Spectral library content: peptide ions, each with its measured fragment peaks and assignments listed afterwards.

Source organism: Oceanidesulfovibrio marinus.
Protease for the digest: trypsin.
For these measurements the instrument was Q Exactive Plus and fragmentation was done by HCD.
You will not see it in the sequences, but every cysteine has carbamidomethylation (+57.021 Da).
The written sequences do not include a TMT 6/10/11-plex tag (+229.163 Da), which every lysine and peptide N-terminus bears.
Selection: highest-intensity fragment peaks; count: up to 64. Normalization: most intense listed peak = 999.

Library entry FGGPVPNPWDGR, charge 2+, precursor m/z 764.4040
(110.071,113), (120.081,438) "Imm-F",
(136.075,162), (166.053,512),
(169.133,59), (175.119,154) "y1",
(176.159,60), (198.087,52),
(199.107,84), (212.103,126) "internal-GGP",
(227.102,182), (230.170,676) "cleaved tag",
(232.140,999) "y2", (248.180,132),
(277.199,124), (297.093,218),
(301.243,96), (325.725,131),
(329.238,231), (343.253,224),
(349.243,92) "a1", (376.275,419),
(377.238,177) "b1", (382.764,70),
(384.125,84), (394.702,82),
(395.203,97), (400.275,166),
(420.223,128), (434.259,101) "b2",
(438.281,177), (456.337,613),
(473.328,353), (473.799,262),
(475.341,127), (491.280,103) "b3",
(501.322,131), (516.062,94),
(558.344,589), (560.359,169),
(562.297,89), (576.391,99),
(630.297,69) "y5", (659.408,152) "a5",
(674.446,52), (687.401,316) "b5",
(690.357,76), (691.346,252),
(692.348,263), (693.411,632),
(701.416,143), (721.407,961),
(732.427,53), (792.464,75),
(841.394,126) "y7", (888.471,93),
(898.498,154) "b7", (1017.630,56),
(1151.556,103) "y11", (1296.656,148) "b10",
(1298.634,60), (1369.663,71),
(1370.664,138), (1373.664,66)
Confidence: high, 90%

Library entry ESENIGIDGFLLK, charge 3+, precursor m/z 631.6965
(102.055,41) "Imm-E", (110.071,56),
(112.087,39), (120.081,678) "Imm-F",
(136.075,54), (143.118,70) "internal-IG-CO",
(157.830,53), (157.839,52),
(158.079,48), (158.092,102),
(159.091,132), (169.133,73),
(171.112,82) "internal-IG", (175.119,999),
(183.149,42), (187.108,45),
(197.128,51), (211.144,44),
(215.102,131), (220.432,47),
(220.446,47), (230.170,236) "cleaved tag",
(243.133,82), (248.180,91),
(269.124,70), (286.139,71) "internal-GID",
(287.134,163), (304.161,45),
(320.123,50) "internal-DGF", (328.186,90),
(365.236,51), (372.210,43),
(376.275,820) "y1", (400.218,157),
(401.711,41), (415.193,54),
(430.221,143), (433.296,92),
(453.226,43), (475.344,39),
(489.359,745) "y2", (516.313,530),
(575.284,50) "b3", (588.310,46),
(596.946,85), (602.443,361) "y3",
(611.621,66), (614.318,215),
(615.311,134), (617.626,102),
(642.345,98), (646.358,63),
(689.328,258) "b4", (720.400,78),
(749.510,48) "y4", (802.414,200) "b5",
(806.530,90) "y5", (856.497,57),
(859.435,351) "b6", (867.952,41),
(921.559,61) "y6", (928.973,101),
(972.518,56) "b7", (1144.568,137) "b9"
Confidence: very high, 99%

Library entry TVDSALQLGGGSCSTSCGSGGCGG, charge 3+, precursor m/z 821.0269
(101.071,138) "Imm-Q", (115.051,29) "y2-H2O",
(132.077,38), (133.043,259) "Imm-C(cam)",
(133.061,45) "y2", (184.071,36),
(201.033,43), (218.059,186) "internal-CG",
(219.109,36), (228.135,31) "internal-LGG",
(230.170,34) "cleaved tag", (241.093,73),
(242.150,195) "internal-LQ", (248.070,52) "internal-SC",
(258.120,29), (259.103,42) "internal-GGGS",
(275.080,196) "y3-H2O", (276.130,53),
(285.156,29) "internal-LGGG", (287.081,36) "internal-GSC-H2O",
(293.091,332) "y3", (299.171,32) "internal-QLG",
(305.091,39) "internal-GSC", (331.218,31) "b1",
(332.102,50) "y4-H2O", (343.189,97),
(344.102,33), (350.112,58) "y4",
(352.195,129), (362.112,61) "internal-GGSC",
(401.123,46), (407.134,100) "y5",
(408.737,338), (419.134,105),
(430.286,48) "b2", (436.158,34),
(472.766,126), (488.157,57),
(494.167,65) "y6", (529.308,112),
(545.313,136) "b3", (551.188,133) "y7",
(557.819,62), (586.328,35),
(589.202,34), (614.335,46) "b4-H2O",
(632.346,127) "b4", (675.389,45) "a5",
(685.372,66) "b5-H2O", (702.382,31),
(703.382,999) "b5", (711.217,112) "y8",
(788.473,38) "a6", (789.474,53),
(798.249,85) "y9", (816.466,474) "b6",
(833.492,43), (899.297,29) "y10",
(916.530,48) "a7", (944.525,628) "b7",
(1057.609,205) "b8", (1114.629,91) "b9",
(1171.653,39) "b10", (1228.670,43) "b11"
Confidence: very high, 99%

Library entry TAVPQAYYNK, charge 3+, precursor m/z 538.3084
(115.087,134), (120.081,124),
(136.076,293) "Imm-Y", (143.082,69),
(145.097,335), (149.045,73),
(159.076,53), (167.055,46),
(169.134,55), (173.092,232),
(183.113,114), (187.071,116),
(201.123,94), (207.113,212),
(217.082,56), (220.649,59),
(220.665,58), (221.128,47),
(226.118,108), (230.170,216) "cleaved tag",
(235.107,115), (244.157,70),
(245.076,70), (283.047,61),
(288.119,139), (290.699,58),
(296.197,48), (299.061,216),
(301.057,201), (310.676,49),
(347.242,57), (361.238,77),
(363.720,55), (376.275,893) "y1",
(402.255,64) "b2", (412.265,141),
(417.034,136), (452.291,74),
(461.296,91), (463.307,61),
(487.307,150), (490.318,166) "y2",
(491.299,73), (501.323,278) "b3",
(505.317,696), (580.393,63),
(592.349,120), (602.333,70),
(608.386,289), (620.344,999),
(653.380,125) "y3", (673.371,52),
(691.381,371), (693.476,189),
(721.471,919), (726.433,50) "b5",
(792.429,285), (792.544,269),
(797.468,47) "b6", (820.539,421),
(877.562,50), (893.591,51),
(903.579,130), (921.586,96)
Confidence: very high, 99%

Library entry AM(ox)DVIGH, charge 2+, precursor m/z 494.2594
(110.072,227) "Imm-H", (112.087,60),
(115.087,23), (116.071,44),
(120.081,69), (133.061,45),
(136.076,157), (156.077,328) "y1",
(157.108,21), (158.092,121),
(167.092,30), (173.056,73),
(175.119,377), (190.082,41),
(195.087,39) "y2-H2O", (213.098,124) "y2",
(221.511,51), (230.170,159) "cleaved tag",
(248.180,46), (259.167,21),
(273.212,47) "a1", (293.641,31),
(301.206,22) "b1", (321.155,56),
(338.180,26), (365.199,35),
(372.243,34), (376.274,38),
(412.725,22), (416.260,23),
(430.286,136), (440.245,38),
(448.239,91) "b2", (461.760,46),
(462.260,999) "prec-CH4SO++", (472.247,83),
(485.255,48) "prec-H2O++", (486.747,24),
(500.303,63), (540.277,88) "y5",
(549.285,37), (586.273,34),
(600.365,21), (606.305,21),
(624.362,28), (628.361,107),
(632.321,33), (645.345,43),
(648.354,27), (650.334,83),
(651.349,38), (671.364,23),
(699.356,25), (706.432,23),
(747.428,24) "a5", (749.396,24),
(766.386,28), (769.385,22),
(775.433,46) "b5", (829.385,133),
(831.401,46), (832.386,31),
(832.448,47) "b6", (833.387,56)
Confidence: high, 95%